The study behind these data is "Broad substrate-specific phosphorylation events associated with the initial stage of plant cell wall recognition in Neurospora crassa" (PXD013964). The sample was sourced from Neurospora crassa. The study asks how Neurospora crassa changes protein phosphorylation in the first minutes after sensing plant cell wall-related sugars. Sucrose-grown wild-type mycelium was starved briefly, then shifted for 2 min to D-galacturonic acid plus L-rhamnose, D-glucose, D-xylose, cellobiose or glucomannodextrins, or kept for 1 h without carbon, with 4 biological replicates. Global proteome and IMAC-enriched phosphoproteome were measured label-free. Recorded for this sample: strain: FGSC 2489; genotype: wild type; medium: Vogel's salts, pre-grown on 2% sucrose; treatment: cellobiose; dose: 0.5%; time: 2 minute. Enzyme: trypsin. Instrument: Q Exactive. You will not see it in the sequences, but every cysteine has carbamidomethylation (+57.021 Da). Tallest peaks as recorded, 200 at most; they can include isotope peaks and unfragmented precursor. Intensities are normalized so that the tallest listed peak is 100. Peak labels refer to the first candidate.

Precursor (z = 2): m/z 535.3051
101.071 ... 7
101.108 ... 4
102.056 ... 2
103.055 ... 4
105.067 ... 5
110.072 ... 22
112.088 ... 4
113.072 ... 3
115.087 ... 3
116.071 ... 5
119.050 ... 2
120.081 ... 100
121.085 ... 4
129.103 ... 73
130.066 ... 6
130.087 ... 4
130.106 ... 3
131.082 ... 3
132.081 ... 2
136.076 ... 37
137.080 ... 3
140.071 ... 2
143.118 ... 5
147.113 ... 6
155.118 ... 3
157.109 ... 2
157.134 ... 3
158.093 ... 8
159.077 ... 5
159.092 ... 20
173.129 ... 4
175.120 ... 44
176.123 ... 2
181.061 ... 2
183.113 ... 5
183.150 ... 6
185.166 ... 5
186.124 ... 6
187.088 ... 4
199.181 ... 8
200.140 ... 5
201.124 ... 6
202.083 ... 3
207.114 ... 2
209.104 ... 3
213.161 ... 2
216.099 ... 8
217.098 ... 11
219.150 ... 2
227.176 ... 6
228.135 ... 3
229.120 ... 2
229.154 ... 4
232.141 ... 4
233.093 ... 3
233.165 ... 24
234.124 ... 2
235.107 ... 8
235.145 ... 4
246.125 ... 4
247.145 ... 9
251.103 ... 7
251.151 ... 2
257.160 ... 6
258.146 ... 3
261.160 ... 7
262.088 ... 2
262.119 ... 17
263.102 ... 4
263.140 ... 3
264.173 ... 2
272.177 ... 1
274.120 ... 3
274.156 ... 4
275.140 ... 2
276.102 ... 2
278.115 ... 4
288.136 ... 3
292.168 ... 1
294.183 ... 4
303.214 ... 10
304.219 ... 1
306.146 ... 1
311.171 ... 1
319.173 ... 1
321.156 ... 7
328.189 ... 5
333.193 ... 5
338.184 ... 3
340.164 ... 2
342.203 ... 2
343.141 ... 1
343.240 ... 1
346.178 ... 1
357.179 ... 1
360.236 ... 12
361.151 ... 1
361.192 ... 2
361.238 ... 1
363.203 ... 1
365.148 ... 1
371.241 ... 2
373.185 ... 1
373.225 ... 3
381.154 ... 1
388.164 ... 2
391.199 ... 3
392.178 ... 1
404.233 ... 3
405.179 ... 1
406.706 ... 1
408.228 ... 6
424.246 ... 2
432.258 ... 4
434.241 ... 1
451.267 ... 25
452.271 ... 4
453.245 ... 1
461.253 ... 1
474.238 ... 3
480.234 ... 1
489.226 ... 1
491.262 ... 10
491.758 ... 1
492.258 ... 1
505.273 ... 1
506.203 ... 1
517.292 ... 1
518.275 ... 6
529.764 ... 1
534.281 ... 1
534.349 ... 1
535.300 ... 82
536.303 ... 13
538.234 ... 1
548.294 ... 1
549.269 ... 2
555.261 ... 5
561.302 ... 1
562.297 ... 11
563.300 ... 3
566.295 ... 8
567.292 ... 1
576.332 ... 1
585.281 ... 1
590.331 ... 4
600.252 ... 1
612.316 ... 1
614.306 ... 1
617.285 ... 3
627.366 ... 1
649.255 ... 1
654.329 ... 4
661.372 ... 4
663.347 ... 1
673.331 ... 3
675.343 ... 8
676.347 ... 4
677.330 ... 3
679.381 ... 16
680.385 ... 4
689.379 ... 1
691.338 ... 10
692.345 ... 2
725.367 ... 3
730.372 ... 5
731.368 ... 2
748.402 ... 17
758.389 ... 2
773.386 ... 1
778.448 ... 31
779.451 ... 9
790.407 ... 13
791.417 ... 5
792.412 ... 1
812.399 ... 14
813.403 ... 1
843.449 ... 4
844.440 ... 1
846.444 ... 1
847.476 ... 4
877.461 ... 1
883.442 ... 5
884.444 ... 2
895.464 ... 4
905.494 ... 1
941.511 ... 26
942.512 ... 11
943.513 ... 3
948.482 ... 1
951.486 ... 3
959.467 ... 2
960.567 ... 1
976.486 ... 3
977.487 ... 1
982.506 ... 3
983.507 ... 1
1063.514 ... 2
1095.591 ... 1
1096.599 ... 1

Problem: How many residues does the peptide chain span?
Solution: Its length is 8 residues.

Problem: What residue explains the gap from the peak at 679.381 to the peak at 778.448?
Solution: The residue matching the gap of 99.067 is valine (V), residue mass 99.068.

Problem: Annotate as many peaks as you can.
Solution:
175.120: y1 +R
338.184: y2 +Y
451.267: y3 +L
566.295: y4 +D
679.381: y5 +L
778.448: y6 +V
941.511: y7 +Y
292.168: b2 +KY
157.109: y1-18
158.093: y1-17
321.156: y2-17
434.241: y3-17
549.269: y4-17
661.372: y5-18
274.156: b2-18
275.140: b2-17
373.225: b3-18
101.108: a1
264.173: a2
328.189: int. VLD
342.203: int. LDL
112.088: immonium R-17
136.076: immonium Y
137.080: immonium Y M+1
176.123: y1 M+1
452.271: y3 M+1
680.385: y5 M+1
779.451: y6 M+1
942.512: y7 M+1
943.513: y7 M+2

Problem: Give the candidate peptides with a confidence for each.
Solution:
1) KYVLDLYR (near certain, 99%)

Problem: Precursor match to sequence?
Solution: The m/z should be 535.3057 in theory, so the error is -1.1 ppm.

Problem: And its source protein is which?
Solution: Clustered mitochondria protein homolog (clu1, Q7RY84), residues 559 to 566.

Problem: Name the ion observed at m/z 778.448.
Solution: The peak at m/z 778.448 is y6: the last 6 residues (VLDLYR), charge 1+.